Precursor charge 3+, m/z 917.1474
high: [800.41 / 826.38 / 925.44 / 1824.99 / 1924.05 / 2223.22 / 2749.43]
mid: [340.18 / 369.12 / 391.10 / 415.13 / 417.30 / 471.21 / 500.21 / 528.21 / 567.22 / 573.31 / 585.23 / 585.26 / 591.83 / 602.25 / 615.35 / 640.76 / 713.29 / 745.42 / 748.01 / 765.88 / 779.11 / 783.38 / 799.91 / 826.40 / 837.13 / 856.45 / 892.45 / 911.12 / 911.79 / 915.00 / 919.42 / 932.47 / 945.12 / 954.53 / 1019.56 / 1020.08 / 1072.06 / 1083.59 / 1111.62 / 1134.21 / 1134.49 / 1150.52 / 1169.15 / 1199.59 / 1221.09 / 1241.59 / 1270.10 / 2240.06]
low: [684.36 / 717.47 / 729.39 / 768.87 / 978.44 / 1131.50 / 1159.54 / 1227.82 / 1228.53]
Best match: [Gln->pyro-Glu]-QMGDLGQIVLLPELDIRNDDDIKR
Estimated confidence: fairly high, 90%
Theoretical neutral mass: 2748.4116 Da
Mass error: +3.2 ppm
Share of listed intensity explained: 53%
Cleavages seen: 8 of 23
Source protein: Putative NADH:ubiquinone oxidoreductase 39 kDa subunit (CHLRE_10g434450v5, Q6V506)
Taxon: Chlamydomonas reinhardtii
Precursor neutral mass: 2748.420 Da
Fragment ions: internal-LPE = 340.18; b4 = 415.13; b5 = 528.21; b6-H2O = 567.22; b6 = 585.23; b7 = 713.29; y13^2+ = 799.91; y13^2+ M+1 = 800.41; b8 = 826.38; y14^2+ = 856.45; b9 = 925.44; y19^2+ = 1111.62; y15 = 1824.99; y16 = 1924.05; prec = 2749.43

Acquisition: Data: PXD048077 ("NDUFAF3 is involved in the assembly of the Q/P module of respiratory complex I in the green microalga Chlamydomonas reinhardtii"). Sampled organism(s): Chlamydomonas reinhardtii. The sample: material: purified mitochondria; extract: immunoprecipitation eluate. Digestion was done with trypsin. Analysis was carried out on Q Exactive.